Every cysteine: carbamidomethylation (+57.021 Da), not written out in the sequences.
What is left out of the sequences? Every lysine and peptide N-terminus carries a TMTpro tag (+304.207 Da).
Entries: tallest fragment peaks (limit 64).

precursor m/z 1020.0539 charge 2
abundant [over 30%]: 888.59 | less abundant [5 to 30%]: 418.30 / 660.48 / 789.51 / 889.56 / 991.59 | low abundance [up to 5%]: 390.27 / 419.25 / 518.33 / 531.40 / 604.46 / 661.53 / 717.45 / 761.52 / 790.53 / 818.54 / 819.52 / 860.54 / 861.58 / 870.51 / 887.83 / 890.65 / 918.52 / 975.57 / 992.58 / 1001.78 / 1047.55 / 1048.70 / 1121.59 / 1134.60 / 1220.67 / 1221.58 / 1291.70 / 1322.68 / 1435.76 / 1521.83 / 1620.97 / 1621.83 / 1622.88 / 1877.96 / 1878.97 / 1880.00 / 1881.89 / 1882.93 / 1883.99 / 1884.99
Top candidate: LGELTSSEVATEVPFR (99%)
Mods: only the fixed ones
Backbone bonds with an ion: 8 of 15
Protein match: S-arrestin (SAG, P10523)
Organism: Homo sapiens
Precursor neutral mass: 2038.093 Da
Residues the ladder does not order: G2-L4, T11-E12, V13-R16
Fragment assignments:
* 888.59 = b6-17
* 889.56 = b6-17 13C
* 418.30 = b1
* 1621.83 = y15
* 992.58 = b7
* 1521.83 = b12
* 1322.68 = y12
* 975.57 = b7-17
* 819.52 = y7
* 1121.59 = b8
* 717.45 = b4
* 1220.67 = b9
* 518.33 = y4
* 818.54 = b5
* 1622.88 = y15 13C
* 1291.70 = b10

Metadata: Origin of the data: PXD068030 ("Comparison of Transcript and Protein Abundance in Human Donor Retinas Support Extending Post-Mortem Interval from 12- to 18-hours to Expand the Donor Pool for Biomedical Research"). Source species: Homo sapiens. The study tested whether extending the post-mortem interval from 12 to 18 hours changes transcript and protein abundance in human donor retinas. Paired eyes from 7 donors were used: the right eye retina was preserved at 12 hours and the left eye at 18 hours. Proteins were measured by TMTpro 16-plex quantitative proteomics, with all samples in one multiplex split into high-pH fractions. Recorded for this sample: material: retina (macular punch inferior to fovea); mixed in multiplex: post-mortem interval 12 h and 18 h, 7 donors; fraction: high pH fraction 24% acetonitrile. Protease for the digest: trypsin. Instrument used: Orbitrap Eclipse. Fragmentation used: CID. Fragment masses are of low resolution, good to about 0.5 m/z.